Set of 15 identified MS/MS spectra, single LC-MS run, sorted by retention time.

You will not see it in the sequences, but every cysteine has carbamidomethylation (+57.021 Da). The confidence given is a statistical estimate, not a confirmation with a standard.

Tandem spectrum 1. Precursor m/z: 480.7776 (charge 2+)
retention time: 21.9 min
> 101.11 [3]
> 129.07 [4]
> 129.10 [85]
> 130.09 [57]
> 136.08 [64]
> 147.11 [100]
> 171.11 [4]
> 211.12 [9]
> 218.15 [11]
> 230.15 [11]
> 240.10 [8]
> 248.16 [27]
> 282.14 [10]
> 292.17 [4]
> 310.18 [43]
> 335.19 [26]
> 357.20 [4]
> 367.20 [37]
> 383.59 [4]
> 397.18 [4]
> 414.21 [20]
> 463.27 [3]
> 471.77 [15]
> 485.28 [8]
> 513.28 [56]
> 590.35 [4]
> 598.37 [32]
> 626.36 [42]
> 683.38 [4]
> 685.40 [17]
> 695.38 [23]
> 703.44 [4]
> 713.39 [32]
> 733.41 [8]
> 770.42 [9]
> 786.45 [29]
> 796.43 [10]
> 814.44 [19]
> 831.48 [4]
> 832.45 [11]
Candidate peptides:
  ARGEVISTK (99%)
Calculated monoisotopic mass: 959.5400 Da
Protein match: 60S ribosomal protein L21 (SHCRBa_185_C01_F_160, A0A059Q176)
Location: 121-129
Annotated peaks: 101.11 (imm(K)), 129.10 (y1-H2O), 130.09 (y1-NH3), 147.11 (y1), 211.12 (b2-NH3), 230.15 (y2-H2O), 248.16 (y2), 335.19 (y3), 357.20 (b7++), 397.18 (b4-NH3), 414.21 (b4), 471.77 (prec-H2O++), 485.28 (a5), 513.28 (b5), 598.37 (a6), 626.36 (b6), 685.40 (a7), 695.38 (b7-H2O), 713.39 (b7), 733.41 (y7), 786.45 (a8), 796.43 (b8-H2O), 814.44 (b8)

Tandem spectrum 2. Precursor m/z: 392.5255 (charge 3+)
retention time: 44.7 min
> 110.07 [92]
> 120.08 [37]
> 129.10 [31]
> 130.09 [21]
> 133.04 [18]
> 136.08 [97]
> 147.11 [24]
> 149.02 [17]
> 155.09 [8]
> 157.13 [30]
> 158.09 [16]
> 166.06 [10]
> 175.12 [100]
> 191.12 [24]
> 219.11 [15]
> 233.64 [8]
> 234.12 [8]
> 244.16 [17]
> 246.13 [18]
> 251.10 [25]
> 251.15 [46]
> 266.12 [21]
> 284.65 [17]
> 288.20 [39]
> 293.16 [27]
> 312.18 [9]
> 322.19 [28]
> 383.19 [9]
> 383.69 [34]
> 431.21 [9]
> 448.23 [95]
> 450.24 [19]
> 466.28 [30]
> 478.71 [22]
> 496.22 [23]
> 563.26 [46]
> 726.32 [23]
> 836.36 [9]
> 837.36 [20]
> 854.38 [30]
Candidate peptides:
  ALHQYDCLR (99%)
Calculated monoisotopic mass: 1174.5553 Da
Annotated peaks: 110.07 (imm(H)), 133.04 (imm(C(cam))), 136.08 (imm(Y)), 157.13 (a2), 158.09 (y1-NH3), 175.12 (y1), 251.15 (internal-LH), 266.12 (internal-HQ), 288.20 (y2), 322.19 (b3), 431.21 (y3-NH3), 448.23 (y3), 450.24 (b4), 496.22 (y7++), 563.26 (y4), 726.32 (y5), 836.36 (y6-H2O), 837.36 (y6-NH3), 854.38 (y6)

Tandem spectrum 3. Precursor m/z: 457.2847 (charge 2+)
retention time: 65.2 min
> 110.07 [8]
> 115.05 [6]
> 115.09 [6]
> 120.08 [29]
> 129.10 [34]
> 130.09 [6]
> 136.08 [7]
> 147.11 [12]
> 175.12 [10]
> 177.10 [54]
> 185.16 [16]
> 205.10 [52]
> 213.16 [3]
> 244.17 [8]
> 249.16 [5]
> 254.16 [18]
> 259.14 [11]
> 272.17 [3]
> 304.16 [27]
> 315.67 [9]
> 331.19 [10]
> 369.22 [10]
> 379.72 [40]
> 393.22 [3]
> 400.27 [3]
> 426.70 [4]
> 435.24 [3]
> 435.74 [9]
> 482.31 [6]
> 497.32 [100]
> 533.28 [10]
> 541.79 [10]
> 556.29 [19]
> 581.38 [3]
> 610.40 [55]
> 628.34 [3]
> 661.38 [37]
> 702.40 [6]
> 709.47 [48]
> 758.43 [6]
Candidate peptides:
  GFVLPRPK (99%)
Calculated monoisotopic mass: 912.5545 Da
Annotated peaks: 120.08 (imm(F)), 129.10 (y1-H2O), 130.09 (y1-NH3), 147.11 (y1), 177.10 (a2), 185.16 (internal-VL-CO), 205.10 (b2), 213.16 (internal-VL), 244.17 (y2), 249.16 (y4++), 254.16 (internal-PR), 304.16 (b3), 400.27 (y3), 497.32 (y4), 610.40 (y5), 709.47 (y6)

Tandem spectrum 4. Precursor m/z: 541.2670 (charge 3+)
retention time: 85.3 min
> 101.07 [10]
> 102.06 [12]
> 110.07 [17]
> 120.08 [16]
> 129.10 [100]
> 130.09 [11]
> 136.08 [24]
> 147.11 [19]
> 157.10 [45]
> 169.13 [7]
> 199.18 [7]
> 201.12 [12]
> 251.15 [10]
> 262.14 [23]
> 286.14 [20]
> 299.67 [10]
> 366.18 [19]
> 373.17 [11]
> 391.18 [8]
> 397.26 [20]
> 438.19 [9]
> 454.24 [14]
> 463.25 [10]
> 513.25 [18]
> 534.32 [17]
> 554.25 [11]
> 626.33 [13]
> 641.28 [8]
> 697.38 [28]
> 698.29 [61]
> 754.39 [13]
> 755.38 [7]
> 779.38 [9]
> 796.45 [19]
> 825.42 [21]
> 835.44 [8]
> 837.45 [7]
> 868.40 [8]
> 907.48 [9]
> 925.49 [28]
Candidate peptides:
  VEHFIQAVGSYEDK (99%)
Calculated monoisotopic mass: 1620.7784 Da
Annotated peaks: 101.07 (imm(Q)), 102.06 (imm(E)), 110.07 (imm(H)), 120.08 (imm(F)), 129.10 (y1-H2O), 130.09 (y1-NH3), 136.08 (imm(Y)), 147.11 (y1), 157.10 (internal-VG), 201.12 (a2), 262.14 (y2), 366.18 (b3), 373.17 (y3-H2O), 391.18 (y3), 454.24 (b8-NH3++), 513.25 (b4), 554.25 (y4), 626.33 (b5), 641.28 (y5), 698.29 (y6), 754.39 (b6), 825.42 (b7), 868.40 (y8)

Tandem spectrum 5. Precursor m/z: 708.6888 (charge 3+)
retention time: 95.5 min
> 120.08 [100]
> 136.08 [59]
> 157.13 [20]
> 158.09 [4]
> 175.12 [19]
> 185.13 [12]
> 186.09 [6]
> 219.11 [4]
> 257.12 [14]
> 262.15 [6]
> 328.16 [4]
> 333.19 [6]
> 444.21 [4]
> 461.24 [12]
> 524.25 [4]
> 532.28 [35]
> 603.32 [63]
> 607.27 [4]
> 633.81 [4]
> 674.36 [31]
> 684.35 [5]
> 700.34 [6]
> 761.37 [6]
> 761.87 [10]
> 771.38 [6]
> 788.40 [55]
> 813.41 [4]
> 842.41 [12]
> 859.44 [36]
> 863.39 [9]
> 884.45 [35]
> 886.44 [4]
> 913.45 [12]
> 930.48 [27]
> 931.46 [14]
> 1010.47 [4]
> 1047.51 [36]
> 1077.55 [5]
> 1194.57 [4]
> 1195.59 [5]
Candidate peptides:
  ALAGQKDEAYFAANAAAQASR (99%)
Calculated monoisotopic mass: 2123.0396 Da
Annotated peaks: 120.08 (imm(F)), 136.08 (imm(Y)), 157.13 (a2), 158.09 (y1-NH3), 175.12 (y1), 185.13 (b2), 186.09 (internal-GQ), 219.11 (internal-FA), 257.12 (internal-AGQ), 262.15 (y2), 328.16 (internal-AANA), 333.19 (y3), 444.21 (y4-NH3), 461.24 (y4), 524.25 (b10++), 532.28 (y5), 603.32 (y6), 674.36 (y7), 761.37 (b15++), 761.87 (b15++ iso1), 771.38 (y8-NH3), 788.40 (y8), 813.41 (b8), 842.41 (y16++), 859.44 (y9), 884.45 (b9), 913.45 (y10-NH3), 930.48 (y10), 1047.51 (b10), 1077.55 (y11), 1194.57 (b11)

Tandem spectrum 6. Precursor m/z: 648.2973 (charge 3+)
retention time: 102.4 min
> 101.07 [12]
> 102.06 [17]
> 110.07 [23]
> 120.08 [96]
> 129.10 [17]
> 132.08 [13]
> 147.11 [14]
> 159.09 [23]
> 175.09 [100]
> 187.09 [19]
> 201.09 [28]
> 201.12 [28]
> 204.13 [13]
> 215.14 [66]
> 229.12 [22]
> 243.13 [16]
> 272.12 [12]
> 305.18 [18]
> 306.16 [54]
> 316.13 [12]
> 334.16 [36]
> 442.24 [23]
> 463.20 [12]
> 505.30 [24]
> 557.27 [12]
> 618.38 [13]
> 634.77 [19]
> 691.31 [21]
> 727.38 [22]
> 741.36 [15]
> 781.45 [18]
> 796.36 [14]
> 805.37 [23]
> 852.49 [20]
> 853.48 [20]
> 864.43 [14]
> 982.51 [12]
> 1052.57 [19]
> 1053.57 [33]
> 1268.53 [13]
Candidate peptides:
  FWEVICDEHGIDHTGK (99%)
Calculated monoisotopic mass: 1941.8679 Da
Annotated peaks: 102.06 (imm(E)), 110.07 (imm(H)), 120.08 (imm(F)), 129.10 (y1-H2O), 147.11 (y1), 159.09 (imm(W)), 201.12 (internal-EV-CO), 204.13 (y2), 229.12 (internal-EV), 305.18 (y3), 306.16 (a2), 316.13 (internal-WE), 334.16 (b2), 442.24 (y4), 463.20 (b3), 557.27 (y5), 634.77 (y11++), 691.31 (y12++), 727.38 (y7), 796.36 (y14-H2O++), 805.37 (y14++), 864.43 (y8), 1268.53 (y11)

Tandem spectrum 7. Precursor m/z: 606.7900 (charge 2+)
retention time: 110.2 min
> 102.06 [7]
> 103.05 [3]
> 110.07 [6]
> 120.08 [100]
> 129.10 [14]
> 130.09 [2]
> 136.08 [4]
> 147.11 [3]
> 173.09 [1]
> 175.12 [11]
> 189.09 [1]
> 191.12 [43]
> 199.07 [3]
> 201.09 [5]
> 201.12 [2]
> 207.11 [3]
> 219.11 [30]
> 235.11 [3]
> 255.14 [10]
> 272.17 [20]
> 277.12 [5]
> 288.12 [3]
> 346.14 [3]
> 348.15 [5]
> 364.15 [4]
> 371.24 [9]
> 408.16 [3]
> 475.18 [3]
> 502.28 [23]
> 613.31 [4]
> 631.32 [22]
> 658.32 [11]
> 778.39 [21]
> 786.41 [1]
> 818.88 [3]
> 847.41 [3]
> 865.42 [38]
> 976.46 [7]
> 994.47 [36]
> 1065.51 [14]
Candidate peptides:
  FAESFEMVPR (99%)
Calculated monoisotopic mass: 1211.5645 Da
Annotated peaks: 102.06 (imm(E)), 120.08 (imm(F)), 173.09 (internal-AE-CO), 175.12 (y1), 191.12 (a2), 201.09 (internal-AE), 207.11 (internal-SF-CO), 219.11 (b2), 235.11 (internal-SF), 255.14 (y2-NH3), 272.17 (y2), 277.12 (internal-FE), 288.12 (internal-AES), 346.14 (internal-ESF-H2O), 348.15 (b3), 364.15 (internal-ESF), 371.24 (y3), 408.16 (internal-FEM), 502.28 (y4), 613.31 (y5-H2O), 631.32 (y5), 778.39 (y6), 847.41 (y7-H2O), 865.42 (y7), 976.46 (y8-H2O), 994.47 (y8), 1065.51 (y9)

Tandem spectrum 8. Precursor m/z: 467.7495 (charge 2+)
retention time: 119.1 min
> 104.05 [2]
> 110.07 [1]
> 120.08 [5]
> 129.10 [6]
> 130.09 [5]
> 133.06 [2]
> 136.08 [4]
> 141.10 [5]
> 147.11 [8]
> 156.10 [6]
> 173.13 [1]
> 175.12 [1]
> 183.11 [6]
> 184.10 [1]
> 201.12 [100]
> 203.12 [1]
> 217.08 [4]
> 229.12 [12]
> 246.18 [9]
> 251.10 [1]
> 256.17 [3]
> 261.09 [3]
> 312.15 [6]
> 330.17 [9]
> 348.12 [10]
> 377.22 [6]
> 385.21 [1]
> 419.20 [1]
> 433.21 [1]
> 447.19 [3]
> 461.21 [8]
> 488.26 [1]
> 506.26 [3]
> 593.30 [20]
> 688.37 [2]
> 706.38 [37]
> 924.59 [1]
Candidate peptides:
  DILSEMVK (99%)
Calculated monoisotopic mass: 933.4841 Da
Annotated peaks: 104.05 (imm(M)), 129.10 (y1-H2O), 130.09 (y1-NH3), 147.11 (y1), 201.12 (a2), 217.08 (internal-SE), 229.12 (b2), 246.18 (y2), 261.09 (internal-EM), 312.15 (internal-LSE-H2O), 330.17 (internal-LSE), 348.12 (internal-SEM), 377.22 (y3), 447.19 (internal-SEMV), 461.21 (internal-LSEM), 488.26 (y4-H2O), 506.26 (y4), 593.30 (y5), 688.37 (y6-H2O), 706.38 (y6)

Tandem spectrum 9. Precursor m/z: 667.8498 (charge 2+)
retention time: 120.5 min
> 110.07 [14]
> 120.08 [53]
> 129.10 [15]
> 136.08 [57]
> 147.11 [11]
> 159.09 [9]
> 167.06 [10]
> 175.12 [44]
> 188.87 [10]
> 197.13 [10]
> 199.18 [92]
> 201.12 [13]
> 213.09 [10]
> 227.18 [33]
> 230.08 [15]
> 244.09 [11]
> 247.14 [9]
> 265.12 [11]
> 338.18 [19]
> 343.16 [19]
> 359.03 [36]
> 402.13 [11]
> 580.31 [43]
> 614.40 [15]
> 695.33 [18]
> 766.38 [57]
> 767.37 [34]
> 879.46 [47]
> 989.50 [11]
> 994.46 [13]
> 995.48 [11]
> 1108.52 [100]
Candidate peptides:
  LINDLADIEYR (99%)
Calculated monoisotopic mass: 1333.6878 Da
Annotated peaks: 136.08 (imm(Y)), 175.12 (y1), 199.18 (a2), 227.18 (b2), 230.08 (internal-ND), 338.18 (y2), 343.16 (internal-IND), 580.31 (y4), 695.33 (y5), 766.38 (y6), 879.46 (y7), 1108.52 (y9)

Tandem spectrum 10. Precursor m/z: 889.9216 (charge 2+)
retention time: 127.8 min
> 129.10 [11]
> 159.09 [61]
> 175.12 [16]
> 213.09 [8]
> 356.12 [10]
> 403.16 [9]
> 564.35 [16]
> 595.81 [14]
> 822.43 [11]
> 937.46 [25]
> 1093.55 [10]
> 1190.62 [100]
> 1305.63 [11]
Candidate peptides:
  SEWADPGVDAYSAAALR (90%)
Calculated monoisotopic mass: 1777.8271 Da
Annotated peaks: 159.09 (imm(W)), 175.12 (y1), 403.16 (b3), 595.81 (y12++), 822.43 (y8), 937.46 (y9), 1093.55 (y11), 1190.62 (y12), 1305.63 (y13)

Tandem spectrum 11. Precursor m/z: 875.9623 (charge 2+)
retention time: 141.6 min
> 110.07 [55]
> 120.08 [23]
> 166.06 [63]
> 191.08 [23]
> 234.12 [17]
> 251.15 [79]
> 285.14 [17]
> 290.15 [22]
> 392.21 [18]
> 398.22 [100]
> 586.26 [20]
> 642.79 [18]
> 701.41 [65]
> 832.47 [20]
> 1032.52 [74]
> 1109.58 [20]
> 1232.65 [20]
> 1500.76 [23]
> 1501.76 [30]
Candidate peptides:
  IHFMLSSYAPVISSAK (90%)
Calculated monoisotopic mass: 1749.9124 Da
Annotated peaks: 110.07 (imm(H)), 120.08 (imm(F)), 251.15 (b2), 392.21 (y4), 398.22 (b3), 701.41 (y7), 1109.58 (y11), 1500.76 (y14), 1501.76 (y14 iso1)

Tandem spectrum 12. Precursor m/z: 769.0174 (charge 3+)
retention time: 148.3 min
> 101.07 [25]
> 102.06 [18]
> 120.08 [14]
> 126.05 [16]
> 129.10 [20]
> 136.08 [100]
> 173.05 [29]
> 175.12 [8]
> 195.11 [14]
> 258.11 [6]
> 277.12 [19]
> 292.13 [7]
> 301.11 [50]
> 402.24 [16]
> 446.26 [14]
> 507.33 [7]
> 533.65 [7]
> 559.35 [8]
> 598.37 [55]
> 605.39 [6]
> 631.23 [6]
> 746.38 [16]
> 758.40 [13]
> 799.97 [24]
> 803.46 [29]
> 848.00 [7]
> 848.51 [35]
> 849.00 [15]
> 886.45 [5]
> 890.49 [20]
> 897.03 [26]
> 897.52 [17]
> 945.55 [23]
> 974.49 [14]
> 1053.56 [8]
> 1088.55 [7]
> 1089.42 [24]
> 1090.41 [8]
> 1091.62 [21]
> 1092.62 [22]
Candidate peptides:
  KDDDLDEEEYYSPFLGIEK (90%)
Calculated monoisotopic mass: 2304.0322 Da
Annotated peaks: 102.06 (imm(E)), 120.08 (imm(F)), 129.10 (y1-H2O), 136.08 (imm(Y)), 402.24 (y7++), 446.26 (y4), 559.35 (y5), 803.46 (y7), 890.49 (y8), 1053.56 (y9), 1089.42 (b9)

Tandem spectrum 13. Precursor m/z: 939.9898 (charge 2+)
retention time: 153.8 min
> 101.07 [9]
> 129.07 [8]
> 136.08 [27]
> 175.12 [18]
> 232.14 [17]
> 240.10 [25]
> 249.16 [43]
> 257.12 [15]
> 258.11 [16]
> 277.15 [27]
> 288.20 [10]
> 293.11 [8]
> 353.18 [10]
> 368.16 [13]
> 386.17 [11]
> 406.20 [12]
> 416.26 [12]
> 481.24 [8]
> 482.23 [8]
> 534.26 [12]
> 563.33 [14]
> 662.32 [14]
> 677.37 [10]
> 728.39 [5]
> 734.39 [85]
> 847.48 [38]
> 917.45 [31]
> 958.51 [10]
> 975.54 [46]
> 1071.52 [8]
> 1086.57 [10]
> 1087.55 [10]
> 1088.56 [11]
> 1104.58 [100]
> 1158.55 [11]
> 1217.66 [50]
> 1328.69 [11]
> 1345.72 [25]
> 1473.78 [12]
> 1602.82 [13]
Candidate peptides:
  LYEQQIEQLGNFQLR (99%)
Calculated monoisotopic mass: 1877.9636 Da
Annotated peaks: 101.07 (imm(Q)), 136.08 (imm(Y)), 175.12 (y1), 240.10 (internal-EQ-H2O), 249.16 (a2), 257.12 (internal-QQ), 258.11 (internal-EQ), 277.15 (b2), 288.20 (y2), 293.11 (internal-YE), 368.16 (internal-EQQ-H2O), 386.17 (internal-EQQ), 406.20 (b3), 416.26 (y3), 534.26 (b4), 563.33 (y4), 662.32 (b5), 677.37 (y5), 728.39 (y12-H2O++), 734.39 (y6), 847.48 (y7), 958.51 (y8-NH3), 975.54 (y8), 1086.57 (y9-H2O), 1087.55 (y9-NH3), 1088.56 (y9-NH3 iso1), 1104.58 (y9), 1217.66 (y10), 1328.69 (y11-NH3), 1345.72 (y11), 1473.78 (y12), 1602.82 (y13)

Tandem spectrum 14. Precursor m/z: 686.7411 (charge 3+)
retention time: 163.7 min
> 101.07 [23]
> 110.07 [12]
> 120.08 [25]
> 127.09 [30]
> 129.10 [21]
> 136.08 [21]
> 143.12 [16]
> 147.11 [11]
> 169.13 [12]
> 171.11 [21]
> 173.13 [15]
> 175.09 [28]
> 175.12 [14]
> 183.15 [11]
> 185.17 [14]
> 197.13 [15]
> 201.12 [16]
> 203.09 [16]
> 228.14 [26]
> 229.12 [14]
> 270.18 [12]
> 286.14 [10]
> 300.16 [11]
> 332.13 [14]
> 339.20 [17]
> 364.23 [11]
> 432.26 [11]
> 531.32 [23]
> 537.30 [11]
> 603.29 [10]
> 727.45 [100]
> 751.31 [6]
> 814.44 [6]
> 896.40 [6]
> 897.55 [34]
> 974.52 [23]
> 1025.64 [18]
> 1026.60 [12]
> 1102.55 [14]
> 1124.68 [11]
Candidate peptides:
  GIVQPTPIQVQGLPVVLSGR (90%)
Calculated monoisotopic mass: 2057.1997 Da
Annotated peaks: 101.07 (imm(Q)), 143.12 (a2), 171.11 (b2), 175.12 (y1), 270.18 (b3), 339.20 (internal-PIQ), 364.23 (y7++), 432.26 (y4), 531.32 (y5), 537.30 (internal-PTPIQ), 727.45 (y7), 897.55 (y9), 1124.68 (y11)

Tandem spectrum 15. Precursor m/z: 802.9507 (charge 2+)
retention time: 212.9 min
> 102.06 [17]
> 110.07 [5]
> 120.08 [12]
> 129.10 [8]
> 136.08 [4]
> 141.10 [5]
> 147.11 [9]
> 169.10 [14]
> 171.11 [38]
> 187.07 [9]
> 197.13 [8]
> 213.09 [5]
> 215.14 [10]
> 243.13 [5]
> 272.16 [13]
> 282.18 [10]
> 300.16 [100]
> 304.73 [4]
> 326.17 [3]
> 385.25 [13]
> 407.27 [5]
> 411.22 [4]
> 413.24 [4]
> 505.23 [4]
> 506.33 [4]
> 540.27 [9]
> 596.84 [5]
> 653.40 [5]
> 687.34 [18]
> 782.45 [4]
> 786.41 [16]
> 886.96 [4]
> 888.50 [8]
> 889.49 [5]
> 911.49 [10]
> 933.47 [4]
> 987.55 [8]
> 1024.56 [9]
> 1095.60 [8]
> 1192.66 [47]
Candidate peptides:
  IGEIPAIEEFVFLK (99%)
Calculated monoisotopic mass: 1603.8861 Da
Annotated peaks: 102.06 (imm(E)), 120.08 (imm(F)), 129.10 (y1-H2O), 141.10 (internal-PA-CO), 147.11 (y1), 169.10 (internal-PA), 171.11 (b2), 187.07 (internal-GE), 215.14 (internal-EI-CO), 243.13 (internal-EI), 272.16 (a3), 282.18 (internal-IPA), 300.16 (b3), 385.25 (a4), 407.27 (y3), 411.22 (internal-EIPA), 413.24 (b4), 505.23 (internal-EEFV), 506.33 (y4), 540.27 (internal-PAIEE), 596.84 (y10++), 653.40 (y5), 687.34 (internal-PAIEEF), 782.45 (y6), 911.49 (y7), 1024.56 (y8), 1095.60 (y9), 1192.66 (y10)

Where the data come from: Proteins were cut into peptides with trypsin. Note that the instrument was Q Exactive.